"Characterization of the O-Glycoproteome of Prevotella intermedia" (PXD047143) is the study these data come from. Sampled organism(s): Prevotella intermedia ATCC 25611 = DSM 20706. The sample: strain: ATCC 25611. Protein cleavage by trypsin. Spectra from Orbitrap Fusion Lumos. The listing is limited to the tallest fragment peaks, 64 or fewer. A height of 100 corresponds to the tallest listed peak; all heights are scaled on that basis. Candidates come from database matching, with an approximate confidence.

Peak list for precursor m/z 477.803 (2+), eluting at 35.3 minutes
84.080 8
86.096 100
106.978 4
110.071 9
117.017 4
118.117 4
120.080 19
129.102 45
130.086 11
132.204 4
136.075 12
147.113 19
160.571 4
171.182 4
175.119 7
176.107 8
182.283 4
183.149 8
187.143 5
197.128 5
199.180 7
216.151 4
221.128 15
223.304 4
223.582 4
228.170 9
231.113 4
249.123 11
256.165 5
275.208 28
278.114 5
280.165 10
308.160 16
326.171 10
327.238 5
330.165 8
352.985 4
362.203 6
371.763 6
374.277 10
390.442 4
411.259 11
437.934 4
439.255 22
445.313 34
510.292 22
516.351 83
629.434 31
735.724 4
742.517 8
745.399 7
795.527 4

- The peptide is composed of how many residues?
  The peptide is 9 residues long.

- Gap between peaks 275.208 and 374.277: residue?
  That is a gap of 99.069, so it matches valine (V) (residue mass 99.068).

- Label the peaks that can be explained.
  imm. K-NH3 84.080, imm. L/I 86.096, y1-H2O 129.102, y1-NH3 130.086, y1 147.113, internal-VK 228.170, internal-LAA 256.165, y2 275.208, b3-H2O 308.160, b3 326.171, y7^2 371.763, y3 374.277, a4 411.259, b4 439.255, y4 445.313, b5 510.292, y5 516.351, y6 629.434, y7 742.517

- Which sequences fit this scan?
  {"[Gln->pyro-Glu]-QTLLAAVKK": "near certain, 99%"}

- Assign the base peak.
  m/z 86.096 corresponds to imm. L/I, i.e. the immonium ion of leucine or isoleucine.